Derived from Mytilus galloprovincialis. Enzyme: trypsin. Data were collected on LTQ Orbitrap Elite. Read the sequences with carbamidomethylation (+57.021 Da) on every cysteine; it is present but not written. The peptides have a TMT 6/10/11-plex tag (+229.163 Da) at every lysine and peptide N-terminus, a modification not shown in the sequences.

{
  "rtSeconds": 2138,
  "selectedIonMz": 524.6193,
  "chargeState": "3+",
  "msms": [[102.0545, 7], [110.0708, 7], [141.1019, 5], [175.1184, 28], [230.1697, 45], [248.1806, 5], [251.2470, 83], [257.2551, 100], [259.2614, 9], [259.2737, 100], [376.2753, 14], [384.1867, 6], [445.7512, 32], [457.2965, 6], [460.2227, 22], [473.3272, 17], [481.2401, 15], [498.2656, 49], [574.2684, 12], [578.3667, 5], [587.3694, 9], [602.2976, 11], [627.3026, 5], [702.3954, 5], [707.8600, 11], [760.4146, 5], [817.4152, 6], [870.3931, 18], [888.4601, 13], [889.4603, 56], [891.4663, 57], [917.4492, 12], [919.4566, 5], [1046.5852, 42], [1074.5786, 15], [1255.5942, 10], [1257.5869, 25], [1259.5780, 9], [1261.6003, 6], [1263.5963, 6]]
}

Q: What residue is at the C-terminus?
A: The residue is arginine (R).

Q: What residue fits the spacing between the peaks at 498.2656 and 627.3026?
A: Measured gap 129.0370 versus residue mass 129.0426: a match to glutamate (E).

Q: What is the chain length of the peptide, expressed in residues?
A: Length: 9 residues.

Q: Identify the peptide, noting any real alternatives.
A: KDNEEPPER (prob. 99%)

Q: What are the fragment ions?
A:
498.2656: y4
230.1697: cleaved tag
1046.5852: a5
175.1184: y1
870.3931: y7
481.2401: y4-NH3
1074.5786: b5
102.0545: E immonium
384.1867: y3-NH3
627.3026: y5

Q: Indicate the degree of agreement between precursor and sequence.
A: The expected m/z is 524.6192, making the error +0.2 ppm.

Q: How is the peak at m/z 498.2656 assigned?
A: That peak, m/z 498.2656, is y4: the last 4 residues (PPER), charge 1+.

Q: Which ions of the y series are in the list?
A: y1, y4, y5 and y7.